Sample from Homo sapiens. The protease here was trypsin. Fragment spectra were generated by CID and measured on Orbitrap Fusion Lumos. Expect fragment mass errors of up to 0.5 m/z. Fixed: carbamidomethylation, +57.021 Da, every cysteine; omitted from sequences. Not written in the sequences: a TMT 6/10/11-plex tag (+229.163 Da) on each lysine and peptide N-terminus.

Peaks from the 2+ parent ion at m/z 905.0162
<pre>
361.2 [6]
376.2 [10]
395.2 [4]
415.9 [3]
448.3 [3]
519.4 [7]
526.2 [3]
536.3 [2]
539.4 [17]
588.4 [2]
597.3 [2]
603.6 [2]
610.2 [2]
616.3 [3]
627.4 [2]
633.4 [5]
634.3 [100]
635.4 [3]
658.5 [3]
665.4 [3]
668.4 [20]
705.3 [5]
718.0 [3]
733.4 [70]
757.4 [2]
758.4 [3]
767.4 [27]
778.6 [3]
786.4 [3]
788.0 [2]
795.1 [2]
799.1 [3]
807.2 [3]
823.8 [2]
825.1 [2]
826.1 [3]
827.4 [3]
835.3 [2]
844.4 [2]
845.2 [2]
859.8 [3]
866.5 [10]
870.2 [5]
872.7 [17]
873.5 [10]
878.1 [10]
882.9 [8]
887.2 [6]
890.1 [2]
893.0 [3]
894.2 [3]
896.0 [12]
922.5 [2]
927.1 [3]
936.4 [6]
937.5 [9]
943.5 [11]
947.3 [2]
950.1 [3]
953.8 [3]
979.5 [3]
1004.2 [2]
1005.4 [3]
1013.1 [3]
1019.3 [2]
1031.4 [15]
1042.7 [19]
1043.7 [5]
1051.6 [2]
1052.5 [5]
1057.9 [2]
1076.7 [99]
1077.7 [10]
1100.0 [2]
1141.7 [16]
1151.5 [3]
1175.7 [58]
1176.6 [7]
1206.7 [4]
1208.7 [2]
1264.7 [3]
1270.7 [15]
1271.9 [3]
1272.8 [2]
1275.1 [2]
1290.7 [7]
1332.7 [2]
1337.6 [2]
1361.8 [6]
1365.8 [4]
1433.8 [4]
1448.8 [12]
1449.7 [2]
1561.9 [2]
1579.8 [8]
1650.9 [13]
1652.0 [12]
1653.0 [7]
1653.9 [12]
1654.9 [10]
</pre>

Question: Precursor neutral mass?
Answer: Computed: 1808.018 Da. Method: (m/z − 1.00728) × 2.

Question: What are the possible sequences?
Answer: MSADVPLVVEYK (near certain)

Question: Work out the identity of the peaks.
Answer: 634.3 -> b4; 1076.7 -> y7; 733.4 -> b5; 1175.7 -> y8; 767.4 -> y4; 668.4 -> y3; 1042.7 -> b8; 539.4 -> y2; 1141.7 -> b9; 1270.7 -> b10; 1448.8 -> y11; 896.0 -> parent-H2O(2+); 943.5 -> b7; 1077.7 -> y7 13C; 866.5 -> y5; 376.2 -> y1; 1290.7 -> y9; 519.4 -> b3; 1176.6 -> y8 13C; 1361.8 -> y10; 361.2 -> b1; 705.3 -> a5; 1043.7 -> b8 13C; 1433.8 -> b11; 1271.9 -> b10 13C; 448.3 -> b2; 635.4 -> b4 13C; 616.3 -> b4-H2O; 588.4 -> y8(2+); 1449.7 -> y11 13C